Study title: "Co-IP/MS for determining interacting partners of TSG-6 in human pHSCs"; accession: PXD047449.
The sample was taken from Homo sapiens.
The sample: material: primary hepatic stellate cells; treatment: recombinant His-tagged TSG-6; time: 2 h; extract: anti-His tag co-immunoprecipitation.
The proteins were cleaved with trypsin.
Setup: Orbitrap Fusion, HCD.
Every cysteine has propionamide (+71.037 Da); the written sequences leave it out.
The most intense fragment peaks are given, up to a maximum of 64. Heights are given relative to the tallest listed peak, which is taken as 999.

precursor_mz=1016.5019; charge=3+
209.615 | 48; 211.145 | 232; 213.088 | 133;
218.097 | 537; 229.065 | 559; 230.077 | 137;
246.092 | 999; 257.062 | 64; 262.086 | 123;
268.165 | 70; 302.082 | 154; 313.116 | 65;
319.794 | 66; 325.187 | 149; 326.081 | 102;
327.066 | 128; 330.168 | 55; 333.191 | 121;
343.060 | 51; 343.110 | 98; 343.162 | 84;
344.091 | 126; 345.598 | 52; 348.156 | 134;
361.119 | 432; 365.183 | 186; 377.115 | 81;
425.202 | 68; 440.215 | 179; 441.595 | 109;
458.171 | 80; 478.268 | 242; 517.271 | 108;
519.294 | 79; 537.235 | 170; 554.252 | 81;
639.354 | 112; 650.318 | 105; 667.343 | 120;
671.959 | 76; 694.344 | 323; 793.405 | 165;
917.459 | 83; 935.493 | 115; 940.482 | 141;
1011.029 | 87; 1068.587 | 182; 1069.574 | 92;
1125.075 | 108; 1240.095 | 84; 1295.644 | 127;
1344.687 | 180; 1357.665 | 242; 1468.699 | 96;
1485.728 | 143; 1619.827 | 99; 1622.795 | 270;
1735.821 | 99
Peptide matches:
* NMDPLNDNIATLLHQSSDKFVSELW[Dioxidation]K	0.90
Modifications: dioxidation on W25; Intensity explained: 67%; Bond coverage: 13 of 25; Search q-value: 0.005; Neutral mass: 3046.484 Da
Explained peaks: 211.145 -> int(PL) | 213.088 -> int(DP) | 218.097 -> a2 | 229.065 -> b2-NH3 | 230.077 -> int(ND) | 246.092 -> b2 | 325.187 -> int(PLN) | 330.168 -> int(SEL) | 343.110 -> b3-H2O | 343.162 -> int(LND) | 344.091 -> b3-NH3 | 348.156 -> y2-NH3 | 361.119 -> b3 | 365.183 -> y2 | 440.215 -> int(DPLN) | 458.171 -> b4 | 478.268 -> y3 | 667.343 -> int(PLNDNI) | 694.344 -> y5 | 793.405 -> y6 | 940.482 -> y7 | 1011.029 -> y17++ | 1068.587 -> y8 | 1357.665 -> y11 | 1468.699 -> y12-NH3 | 1485.728 -> y12 | 1622.795 -> y13